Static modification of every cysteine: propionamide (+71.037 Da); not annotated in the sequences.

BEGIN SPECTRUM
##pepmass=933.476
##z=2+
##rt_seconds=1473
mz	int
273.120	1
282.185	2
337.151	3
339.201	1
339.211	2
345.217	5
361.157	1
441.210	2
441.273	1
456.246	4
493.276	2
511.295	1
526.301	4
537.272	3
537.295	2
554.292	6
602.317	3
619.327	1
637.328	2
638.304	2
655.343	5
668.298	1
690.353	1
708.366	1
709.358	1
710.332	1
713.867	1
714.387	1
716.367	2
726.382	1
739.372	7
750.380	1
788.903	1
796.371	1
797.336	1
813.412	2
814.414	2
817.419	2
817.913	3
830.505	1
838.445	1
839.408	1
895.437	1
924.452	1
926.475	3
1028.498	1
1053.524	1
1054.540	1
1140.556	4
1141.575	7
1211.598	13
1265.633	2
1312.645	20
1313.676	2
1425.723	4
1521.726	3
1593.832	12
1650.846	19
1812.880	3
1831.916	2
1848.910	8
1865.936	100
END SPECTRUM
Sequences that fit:
* SQGPALTASQSVHEQPTK: 99%
Modifications: none | Intensity explained: 80% | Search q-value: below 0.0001 | Protein match: TRAF2 and NCK-interacting protein kinase (TNIK, Q9UKE5) | Position in protein: 600-617 | Precursor neutral mass: 1864.937 Da
Peak labels:
345.217	y3
602.317	y5
739.372	y6
838.445	y7
1053.524	y9
1140.556	y10
1211.598	y11
1312.645	y12
1425.723	y13
1593.832	y15
1650.846	y16
273.120	b3
441.210	b5
554.292	b6
655.343	b7
726.382	b8
813.412	b9
1028.498	b11
1521.726	b15
456.246	y4-NH3
788.903	y15-NH3(2+)
817.419	y16-NH3(2+)
537.272	b6-NH3
637.328	b7-H2O
638.304	b7-NH3
708.366	b8-H2O
709.358	b8-NH3
796.371	b9-NH3
526.301	a6
924.452	p-H2O(2+)
1865.936	p
339.201	internal GPAL
817.913	y16-NH3(2+)+i

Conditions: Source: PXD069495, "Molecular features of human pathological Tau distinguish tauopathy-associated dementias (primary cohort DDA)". Origin (species): Homo sapiens. Digestion of the proteins employed trypsin. Note that the instrument was timsTOF Pro.